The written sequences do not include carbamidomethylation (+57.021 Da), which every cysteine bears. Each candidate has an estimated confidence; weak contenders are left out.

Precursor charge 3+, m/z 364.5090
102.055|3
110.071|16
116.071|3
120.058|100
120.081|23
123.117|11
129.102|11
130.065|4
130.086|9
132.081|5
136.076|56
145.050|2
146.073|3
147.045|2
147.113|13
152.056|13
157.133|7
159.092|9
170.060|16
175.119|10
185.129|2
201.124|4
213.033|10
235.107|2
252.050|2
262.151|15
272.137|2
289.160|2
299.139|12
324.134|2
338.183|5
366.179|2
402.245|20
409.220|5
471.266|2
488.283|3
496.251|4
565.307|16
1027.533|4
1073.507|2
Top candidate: DIHTESFSR
Certainty: secure, 98%
Not ruled out: -
Modified residues: none | Precursor mass error: +0.8 ppm | Backbone bonds with an ion: 5 of 8 | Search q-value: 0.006 | Stretches of unproven order: D1-H3, T4-E5
Identified fragments:
m/z 102.055: imm E
m/z 110.071: imm H
m/z 120.081: imm F
m/z 175.119: y_1
m/z 201.124: a_2
m/z 262.151: y_2
m/z 338.183: a_3
m/z 366.179: b_3
m/z 409.220: y_3
m/z 496.251: y_4

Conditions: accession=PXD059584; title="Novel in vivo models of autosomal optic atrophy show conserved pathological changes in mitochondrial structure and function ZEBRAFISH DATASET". Derived from Danio rerio. Conditions of this sample: material: larval heads. Proteolytic enzyme: trypsin. Acquired on Q Exactive. The peak lists were processed by MaxQuant, which moves fragments of known charge to their 1+ m/z.